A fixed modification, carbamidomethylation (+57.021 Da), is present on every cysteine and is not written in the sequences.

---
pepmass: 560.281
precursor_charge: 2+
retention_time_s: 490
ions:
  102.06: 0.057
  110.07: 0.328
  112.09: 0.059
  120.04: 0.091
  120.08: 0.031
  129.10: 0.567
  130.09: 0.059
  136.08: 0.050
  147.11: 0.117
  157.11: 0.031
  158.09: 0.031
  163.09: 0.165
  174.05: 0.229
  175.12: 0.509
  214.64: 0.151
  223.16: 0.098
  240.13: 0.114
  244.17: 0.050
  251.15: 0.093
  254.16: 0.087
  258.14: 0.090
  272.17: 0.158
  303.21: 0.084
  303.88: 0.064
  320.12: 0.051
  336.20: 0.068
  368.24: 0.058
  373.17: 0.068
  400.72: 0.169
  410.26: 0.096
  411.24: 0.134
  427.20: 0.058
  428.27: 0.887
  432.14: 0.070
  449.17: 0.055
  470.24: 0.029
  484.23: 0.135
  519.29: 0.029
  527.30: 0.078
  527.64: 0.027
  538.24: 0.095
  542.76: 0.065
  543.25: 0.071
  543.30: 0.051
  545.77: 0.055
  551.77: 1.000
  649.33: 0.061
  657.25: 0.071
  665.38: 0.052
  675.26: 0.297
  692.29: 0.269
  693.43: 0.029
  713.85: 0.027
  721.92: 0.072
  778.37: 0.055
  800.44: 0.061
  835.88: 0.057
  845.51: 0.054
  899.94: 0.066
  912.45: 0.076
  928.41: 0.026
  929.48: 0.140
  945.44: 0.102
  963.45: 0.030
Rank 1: W[Trp->Kynurenin]EEKDPRR (90%)
Formula: C47H74N16O16 | Theoretical neutral mass: 1118.5469 Da | Bonds covered: 6 of 7 | Source protein: NADH dehydrogenase [ubiquinone] 1 alpha subcomplex subunit 8 (NDUFA8, P51970) | Protein's organism: Homo sapiens
Fragment ions: 102.06 imm(E); 112.09 imm(R-NH3); 157.11 y1-H2O; 158.09 y1-NH3; 163.09 a1; 175.12 y1; 240.13 int EK-H2O; 254.16 int PR; 258.14 int EK; 320.12 b2; 336.20 y5²⁺; 373.17 int EKD; 400.72 y6²⁺; 410.26 y3-H2O; 411.24 y3-NH3; 428.27 y3; 449.17 b3; 543.30 y4; 551.77 precursor-NH3²⁺; 675.26 b5-NH3; 692.29 b5; 800.44 y6; 912.45 y7-NH3; 928.41 b7-NH3; 929.48 y7; 945.44 b7

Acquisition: The sample material stems from Homo sapiens. Sample conditions: material: right atrium biopsy; clinical group: mitral valve regurgitation; fraction: 11. Cleavage enzyme: trypsin. Instrument = Q Exactive; fragmentation = HCD.